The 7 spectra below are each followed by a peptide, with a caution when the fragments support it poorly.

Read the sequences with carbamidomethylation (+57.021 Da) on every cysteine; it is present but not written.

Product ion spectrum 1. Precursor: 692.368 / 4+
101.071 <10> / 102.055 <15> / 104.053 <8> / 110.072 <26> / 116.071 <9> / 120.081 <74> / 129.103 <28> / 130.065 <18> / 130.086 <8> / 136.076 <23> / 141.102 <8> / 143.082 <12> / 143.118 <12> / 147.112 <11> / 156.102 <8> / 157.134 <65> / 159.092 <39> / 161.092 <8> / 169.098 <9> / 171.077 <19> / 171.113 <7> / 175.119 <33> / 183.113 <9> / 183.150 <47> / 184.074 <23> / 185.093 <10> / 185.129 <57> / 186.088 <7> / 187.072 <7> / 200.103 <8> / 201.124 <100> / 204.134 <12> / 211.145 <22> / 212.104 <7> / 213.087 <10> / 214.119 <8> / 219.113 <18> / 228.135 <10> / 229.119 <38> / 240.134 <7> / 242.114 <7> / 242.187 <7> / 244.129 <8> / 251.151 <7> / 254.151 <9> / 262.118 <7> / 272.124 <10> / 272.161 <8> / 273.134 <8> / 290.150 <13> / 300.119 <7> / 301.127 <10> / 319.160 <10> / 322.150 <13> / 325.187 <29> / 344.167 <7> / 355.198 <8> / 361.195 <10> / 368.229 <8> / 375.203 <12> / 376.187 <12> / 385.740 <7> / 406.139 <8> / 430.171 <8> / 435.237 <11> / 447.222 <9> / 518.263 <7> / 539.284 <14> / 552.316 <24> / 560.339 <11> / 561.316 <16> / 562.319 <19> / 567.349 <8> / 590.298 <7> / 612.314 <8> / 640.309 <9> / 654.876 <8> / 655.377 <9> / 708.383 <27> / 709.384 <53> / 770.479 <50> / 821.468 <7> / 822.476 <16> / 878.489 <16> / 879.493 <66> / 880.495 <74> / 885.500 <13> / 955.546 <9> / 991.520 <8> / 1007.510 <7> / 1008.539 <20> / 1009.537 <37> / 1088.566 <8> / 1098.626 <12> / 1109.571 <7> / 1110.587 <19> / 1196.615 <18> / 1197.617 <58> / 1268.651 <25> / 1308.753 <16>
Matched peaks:
147.112,y1
204.134,y2
319.160,y3
560.339,y5
770.479,y7
385.740,y7^2
885.500,y8
1098.626,y10
1308.753,y12
654.876,y12^2
229.119,b2
376.187,b3
447.222,b4
518.263,b5
129.103,y1-18
130.086,y1-17
272.161,y5-17^2
201.124,a2
214.119,int. AAA
290.150,int. FAA
325.187,int. PIN
430.171,int. NWE
539.284,int. PINVD
567.349,int. PILKD
640.309,int. PINWE
101.071,immonium Q
102.055,immonium E
120.081,immonium F
159.092,immonium W
655.377,y12^2 iso1
Ranked matches:
1) DIFAAAQTPINWEPINVDPILKDGK selected as M+1 - very likely
2) DIFAAAQTPIN[+0.9840]WEPINVDPILKDGK - long shot
The extra dalton could be deamidation or an isotope peak.

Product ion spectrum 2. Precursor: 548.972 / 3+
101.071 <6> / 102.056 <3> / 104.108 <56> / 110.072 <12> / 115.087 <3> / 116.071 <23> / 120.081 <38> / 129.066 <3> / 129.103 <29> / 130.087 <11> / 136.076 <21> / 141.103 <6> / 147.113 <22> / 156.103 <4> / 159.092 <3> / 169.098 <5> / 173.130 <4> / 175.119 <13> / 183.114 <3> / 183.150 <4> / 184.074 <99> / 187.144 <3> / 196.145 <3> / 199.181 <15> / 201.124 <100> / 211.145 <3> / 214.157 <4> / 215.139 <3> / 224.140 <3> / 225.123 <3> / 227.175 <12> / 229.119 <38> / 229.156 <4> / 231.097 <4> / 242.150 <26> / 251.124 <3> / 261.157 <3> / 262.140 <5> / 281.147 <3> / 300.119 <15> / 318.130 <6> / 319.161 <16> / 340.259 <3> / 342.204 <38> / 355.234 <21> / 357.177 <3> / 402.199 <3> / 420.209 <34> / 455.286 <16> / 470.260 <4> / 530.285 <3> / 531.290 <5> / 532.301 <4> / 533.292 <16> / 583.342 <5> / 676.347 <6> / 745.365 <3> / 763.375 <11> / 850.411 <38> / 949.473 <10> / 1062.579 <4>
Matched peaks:
147.113,y1
262.140,y2
319.161,y3
420.209,y4
533.292,y5
676.347,y6
763.375,y7
850.411,y8
949.473,y9
1062.579,y10
229.119,b2
342.204,b3
455.286,b4
583.342,b5
129.103,y1-18
130.087,y1-17
402.199,y4-18
745.365,y7-18
201.124,a2
187.144,int. IT-28
199.181,int. II-28
214.157,int. LQ-28
215.139,int. IT
227.175,int. II
231.097,int. SE[+14.0157]
242.150,int. LQ
300.119,int. SSE[+14.0157]-18
318.130,int. SSE[+14.0157]
340.259,int. IIL
355.234,int. ILQ
101.071,immonium Q
Ranked matches:
1) DIILQIVSSE[+14.0157]ITGDK - very likely

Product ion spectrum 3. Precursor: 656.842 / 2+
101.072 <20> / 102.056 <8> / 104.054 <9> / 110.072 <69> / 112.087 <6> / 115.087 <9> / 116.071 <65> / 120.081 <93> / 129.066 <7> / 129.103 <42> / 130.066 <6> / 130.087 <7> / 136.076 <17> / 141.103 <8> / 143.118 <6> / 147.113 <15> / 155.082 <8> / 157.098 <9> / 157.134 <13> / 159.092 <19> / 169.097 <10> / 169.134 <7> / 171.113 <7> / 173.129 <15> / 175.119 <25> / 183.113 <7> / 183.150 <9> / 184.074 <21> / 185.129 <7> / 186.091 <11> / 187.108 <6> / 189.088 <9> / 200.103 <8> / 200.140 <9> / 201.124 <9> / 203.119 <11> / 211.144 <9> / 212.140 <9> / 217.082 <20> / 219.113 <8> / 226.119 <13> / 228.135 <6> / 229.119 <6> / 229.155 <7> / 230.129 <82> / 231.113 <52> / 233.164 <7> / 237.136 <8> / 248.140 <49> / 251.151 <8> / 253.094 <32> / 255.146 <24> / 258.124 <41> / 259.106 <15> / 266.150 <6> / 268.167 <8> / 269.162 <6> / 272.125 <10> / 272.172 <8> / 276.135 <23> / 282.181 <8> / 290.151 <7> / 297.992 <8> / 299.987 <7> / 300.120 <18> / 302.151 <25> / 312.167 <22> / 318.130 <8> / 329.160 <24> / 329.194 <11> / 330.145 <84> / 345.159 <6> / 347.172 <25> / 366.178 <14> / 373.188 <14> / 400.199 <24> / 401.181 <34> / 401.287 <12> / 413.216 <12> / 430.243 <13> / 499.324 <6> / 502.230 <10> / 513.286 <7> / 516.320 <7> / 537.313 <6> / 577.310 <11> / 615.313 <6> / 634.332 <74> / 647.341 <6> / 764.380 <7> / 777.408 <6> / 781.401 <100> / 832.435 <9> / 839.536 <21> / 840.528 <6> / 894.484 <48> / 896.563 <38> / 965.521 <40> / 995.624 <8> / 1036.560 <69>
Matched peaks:
175.119,y1
272.172,y2
329.194,y3
430.243,y4
577.310,y5
634.332,y6
781.401,y7
894.484,y8
965.521,y9
1036.560,y10
276.135,b2
347.172,b3
255.146,y2-17
312.167,y3-17
413.216,y4-17
764.380,y7-17
258.124,b2-18
259.106,b2-17
329.160,b3-18
330.145,b3-17
400.199,b4-18
401.181,b4-17
513.286,b5-18
101.072,a1
248.140,a2
647.341,prec-18^2
155.082,int. GP
157.134,int. AL-28
185.129,int. AL
219.113,int. FA
290.151,int. FAA
112.087,immonium R-17
120.081,immonium F
Ranked matches:
1) QFAALFGFTGPR selected as M+1 - near certain

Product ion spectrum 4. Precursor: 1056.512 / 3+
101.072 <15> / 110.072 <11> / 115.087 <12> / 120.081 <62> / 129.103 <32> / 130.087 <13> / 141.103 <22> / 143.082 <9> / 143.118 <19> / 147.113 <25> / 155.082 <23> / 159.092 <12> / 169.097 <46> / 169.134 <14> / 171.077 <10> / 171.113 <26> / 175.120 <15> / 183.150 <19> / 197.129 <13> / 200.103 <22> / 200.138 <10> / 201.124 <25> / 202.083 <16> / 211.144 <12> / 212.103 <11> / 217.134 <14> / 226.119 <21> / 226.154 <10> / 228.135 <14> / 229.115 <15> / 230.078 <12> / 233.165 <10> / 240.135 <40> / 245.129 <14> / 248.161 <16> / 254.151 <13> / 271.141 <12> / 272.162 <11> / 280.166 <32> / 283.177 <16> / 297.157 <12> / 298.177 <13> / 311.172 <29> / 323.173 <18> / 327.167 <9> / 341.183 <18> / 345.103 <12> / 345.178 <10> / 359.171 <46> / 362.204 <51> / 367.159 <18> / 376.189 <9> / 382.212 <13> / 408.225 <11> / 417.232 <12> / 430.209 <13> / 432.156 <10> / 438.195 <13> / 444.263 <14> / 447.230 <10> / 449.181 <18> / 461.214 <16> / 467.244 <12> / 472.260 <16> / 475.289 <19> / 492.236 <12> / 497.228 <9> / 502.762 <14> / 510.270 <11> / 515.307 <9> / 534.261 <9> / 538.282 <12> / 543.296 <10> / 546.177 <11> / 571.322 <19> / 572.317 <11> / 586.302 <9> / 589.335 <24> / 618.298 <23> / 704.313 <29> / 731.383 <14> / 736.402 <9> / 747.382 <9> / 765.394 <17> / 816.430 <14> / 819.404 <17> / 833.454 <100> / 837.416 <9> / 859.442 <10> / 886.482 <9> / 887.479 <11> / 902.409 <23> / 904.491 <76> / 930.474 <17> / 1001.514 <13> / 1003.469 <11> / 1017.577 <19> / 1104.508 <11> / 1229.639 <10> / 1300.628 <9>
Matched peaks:
147.113,y1
248.161,y2
362.204,y3
475.289,y4
589.335,y5
736.402,y6
833.454,y7
417.232,y7^2
904.491,y8
1017.577,y9
1229.639,y23^2
171.113,b2
272.162,b3
129.103,y1-18
130.087,y1-17
345.178,y3-17
571.322,y5-18
816.430,y7-17
408.225,y7-18^2
886.482,y8-18
254.151,b3-18
341.183,b4-18
837.416,b10-98
143.118,a2
226.119,int. GPA
280.166,int. PLS-18
298.177,int. PLS
323.173,int. PGPA
345.103,int. NDD
359.171,int. PFN
376.189,int. DFI
430.209,int. APFN
472.260,int. PFNI
586.302,int. PFNIN
120.081,immonium F
Ranked matches:
1) AVTSSS[+79.9663]PGPAPLSLLSNNDDFIAPFNINTK - likely
2) AVTSS[+79.9663]SPGPAPLSLLSNNDDFIAPFNINTK - long shot
3) AVTS[+79.9663]SSPGPAPLSLLSNNDDFIAPFNINTK - long shot
Same sequence; the site is what is uncertain.

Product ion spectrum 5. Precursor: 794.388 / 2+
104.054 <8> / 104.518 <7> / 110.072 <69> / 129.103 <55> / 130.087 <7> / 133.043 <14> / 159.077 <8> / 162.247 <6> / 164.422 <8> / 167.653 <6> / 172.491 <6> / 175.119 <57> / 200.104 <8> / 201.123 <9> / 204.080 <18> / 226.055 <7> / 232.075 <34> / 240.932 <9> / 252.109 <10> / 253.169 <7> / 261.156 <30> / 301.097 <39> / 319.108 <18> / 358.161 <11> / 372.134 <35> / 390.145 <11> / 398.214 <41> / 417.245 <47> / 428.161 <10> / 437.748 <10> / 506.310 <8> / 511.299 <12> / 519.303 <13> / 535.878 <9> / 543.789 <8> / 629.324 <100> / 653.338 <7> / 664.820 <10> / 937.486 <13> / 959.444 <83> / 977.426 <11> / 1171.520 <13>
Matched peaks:
261.156,y2
398.214,y3
511.299,y4
232.075,b2
319.108,b3
390.145,b4
977.426,b10
129.103,y1-18
130.087,y1-17
301.097,b3-18
372.134,b4-18
133.043,a1
204.080,a2
104.054,immonium M
110.072,immonium H
Ranked matches:
1) CASAMKGDGVVLHNK selected as M+1 - near certain

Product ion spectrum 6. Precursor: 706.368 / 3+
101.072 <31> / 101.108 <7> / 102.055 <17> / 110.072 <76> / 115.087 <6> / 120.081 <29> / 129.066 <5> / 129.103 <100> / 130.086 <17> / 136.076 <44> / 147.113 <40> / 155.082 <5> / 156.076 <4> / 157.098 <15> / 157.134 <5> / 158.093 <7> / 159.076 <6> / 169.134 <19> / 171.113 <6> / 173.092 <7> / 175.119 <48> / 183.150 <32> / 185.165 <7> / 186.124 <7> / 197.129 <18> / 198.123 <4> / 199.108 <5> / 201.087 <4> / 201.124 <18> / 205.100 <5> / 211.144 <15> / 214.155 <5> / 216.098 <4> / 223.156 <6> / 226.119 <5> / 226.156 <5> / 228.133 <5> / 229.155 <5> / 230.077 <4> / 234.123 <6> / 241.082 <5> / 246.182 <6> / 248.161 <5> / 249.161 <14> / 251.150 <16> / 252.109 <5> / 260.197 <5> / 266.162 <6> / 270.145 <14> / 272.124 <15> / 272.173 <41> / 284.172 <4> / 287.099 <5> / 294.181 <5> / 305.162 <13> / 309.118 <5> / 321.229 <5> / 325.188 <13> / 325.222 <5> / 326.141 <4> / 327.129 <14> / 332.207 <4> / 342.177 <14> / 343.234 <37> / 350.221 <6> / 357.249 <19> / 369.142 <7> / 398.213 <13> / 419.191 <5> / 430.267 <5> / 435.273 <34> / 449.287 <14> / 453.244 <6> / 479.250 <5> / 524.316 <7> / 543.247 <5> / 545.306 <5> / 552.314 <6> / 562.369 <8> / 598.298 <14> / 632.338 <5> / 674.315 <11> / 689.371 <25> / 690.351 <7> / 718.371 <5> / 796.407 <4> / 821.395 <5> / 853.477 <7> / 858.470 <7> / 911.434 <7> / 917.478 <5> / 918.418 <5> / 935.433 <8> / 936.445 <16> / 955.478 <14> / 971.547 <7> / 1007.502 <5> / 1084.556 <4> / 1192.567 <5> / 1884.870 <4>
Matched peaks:
147.113,y1
284.172,y2
398.213,y3
674.315,y5
821.395,y6
935.433,y7
1192.567,y9
226.156,b2
524.316,b5
853.477,b8
129.103,y1-18
130.086,y1-17
266.162,y2-18
918.418,y7-17
321.229,b3-18
435.273,b4-18
101.108,a1
325.188,int. PIN
102.055,immonium E
110.072,immonium H
120.081,immonium F
Ranked matches:
1) KPINASLEAEKNFFENHK selected as M+1 - near certain

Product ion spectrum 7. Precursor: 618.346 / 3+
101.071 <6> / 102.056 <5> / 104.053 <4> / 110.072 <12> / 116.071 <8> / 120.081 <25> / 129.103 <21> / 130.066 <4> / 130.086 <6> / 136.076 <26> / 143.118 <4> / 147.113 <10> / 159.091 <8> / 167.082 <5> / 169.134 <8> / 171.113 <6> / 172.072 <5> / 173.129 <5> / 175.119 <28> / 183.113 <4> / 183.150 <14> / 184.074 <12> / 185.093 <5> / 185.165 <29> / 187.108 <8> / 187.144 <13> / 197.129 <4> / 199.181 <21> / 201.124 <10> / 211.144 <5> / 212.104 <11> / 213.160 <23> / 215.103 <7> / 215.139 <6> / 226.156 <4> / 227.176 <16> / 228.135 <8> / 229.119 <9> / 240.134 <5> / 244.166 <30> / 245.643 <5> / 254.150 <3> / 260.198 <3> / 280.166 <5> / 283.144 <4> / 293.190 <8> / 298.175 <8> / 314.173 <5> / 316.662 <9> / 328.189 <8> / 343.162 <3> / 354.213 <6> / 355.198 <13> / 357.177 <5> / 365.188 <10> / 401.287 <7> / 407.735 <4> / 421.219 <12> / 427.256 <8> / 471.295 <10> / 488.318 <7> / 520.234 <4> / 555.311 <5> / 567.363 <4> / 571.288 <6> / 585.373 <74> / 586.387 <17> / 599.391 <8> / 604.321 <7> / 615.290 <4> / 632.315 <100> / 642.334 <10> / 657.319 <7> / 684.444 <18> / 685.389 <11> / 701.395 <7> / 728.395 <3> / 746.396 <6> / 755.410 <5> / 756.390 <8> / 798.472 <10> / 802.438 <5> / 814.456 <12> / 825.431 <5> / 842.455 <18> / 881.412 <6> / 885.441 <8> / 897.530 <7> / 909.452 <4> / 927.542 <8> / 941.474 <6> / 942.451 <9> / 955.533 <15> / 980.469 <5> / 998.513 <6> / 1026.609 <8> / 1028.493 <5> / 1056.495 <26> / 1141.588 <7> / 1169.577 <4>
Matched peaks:
175.119,y1
401.287,y3
488.318,y4
585.373,y5
293.190,y5^2
684.444,y6
229.119,b2
657.319,b5
756.390,b6
885.441,b7
942.451,b8
1056.495,b9
1169.577,b10
471.295,y4-17
567.363,y5-18
520.234,b9-17^2
201.124,a2
728.395,a6
1141.588,a10
280.166,int. PSL-18
298.175,int. PSL
102.056,immonium E
Ranked matches:
1) DLREE[+14.0157]VEGNIVPSLIR - long shot
2) DLRE[+14.0157]EVEGNIVPSLIR - long shot
3) DLR[+14.0157]EEVEGNIVPSLIR - long shot
Same sequence; the site is what is uncertain.

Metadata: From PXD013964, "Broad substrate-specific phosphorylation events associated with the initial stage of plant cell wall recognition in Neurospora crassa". organism=Neurospora crassa. The enzyme used for digestion was trypsin. The mass spectrometer used for acquisition was Q Exactive.